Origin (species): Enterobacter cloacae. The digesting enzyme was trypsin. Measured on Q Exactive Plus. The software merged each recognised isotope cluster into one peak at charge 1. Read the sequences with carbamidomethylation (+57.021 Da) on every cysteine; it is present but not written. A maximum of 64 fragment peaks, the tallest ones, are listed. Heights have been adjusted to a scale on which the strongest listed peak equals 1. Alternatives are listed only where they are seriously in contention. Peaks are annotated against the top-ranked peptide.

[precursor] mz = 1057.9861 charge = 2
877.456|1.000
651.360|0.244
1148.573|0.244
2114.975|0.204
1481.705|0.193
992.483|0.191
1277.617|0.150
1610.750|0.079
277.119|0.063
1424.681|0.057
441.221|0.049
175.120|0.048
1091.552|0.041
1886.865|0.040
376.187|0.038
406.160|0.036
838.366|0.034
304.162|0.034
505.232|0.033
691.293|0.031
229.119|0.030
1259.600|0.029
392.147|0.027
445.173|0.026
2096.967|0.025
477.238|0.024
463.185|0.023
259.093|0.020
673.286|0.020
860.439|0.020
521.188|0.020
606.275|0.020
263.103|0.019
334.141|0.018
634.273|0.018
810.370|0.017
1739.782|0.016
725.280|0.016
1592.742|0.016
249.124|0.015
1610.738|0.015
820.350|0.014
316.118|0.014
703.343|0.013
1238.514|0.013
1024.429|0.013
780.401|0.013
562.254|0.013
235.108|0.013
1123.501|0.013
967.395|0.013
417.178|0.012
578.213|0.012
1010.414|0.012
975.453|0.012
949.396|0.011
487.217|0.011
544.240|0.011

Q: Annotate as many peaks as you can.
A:
* 175.120 = y1
* 229.119 = b2
* 235.108 = internal DF-CO
* 249.124 = internal FE-CO
* 259.093 = internal EE
* 263.103 = internal DF
* 277.119 = internal FE
* 304.162 = y2
* 334.141 = internal EGF
* 376.187 = b3
* 392.147 = internal DFE
* 406.160 = internal FEE
* 441.221 = y3
* 463.185 = internal FEEG
* 477.238 = a4
* 487.217 = b4-H2O
* 505.232 = b4
* 521.188 = internal DFEE
* 606.275 = a5
* 634.273 = b5
* 651.360 = y5
* 673.286 = b6-H2O
* 691.293 = b6
* 703.343 = internal PEPLHE
* 780.401 = y6
* 810.370 = a7
* 820.350 = b7-H2O
* 838.366 = b7
* 877.456 = y7
* 949.396 = b8-H2O
* 975.453 = y8-NH3
* 992.483 = y8
* 1024.429 = b9
* 1091.552 = y9
* 1123.501 = b10
* 1148.573 = y10
* 1238.514 = b11
* 1259.600 = y11-H2O
* 1277.617 = y11
* 1424.681 = y12
* 1481.705 = y13
* 1592.742 = y14-H2O
* 1610.750 = y14
* 1739.782 = y15
* 1886.865 = y16
* 2114.975 = prec

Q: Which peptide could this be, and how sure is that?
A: LDFEEGFEGVDPEPLHER [99%]

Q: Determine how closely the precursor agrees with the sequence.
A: The m/z calculates to 1057.9869, so the error is -0.8 ppm.

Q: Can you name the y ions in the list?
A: y1, y2, y3, y5, y6, y7, y8, y9, y10, y11, y12, y13, y14, y15 and y16.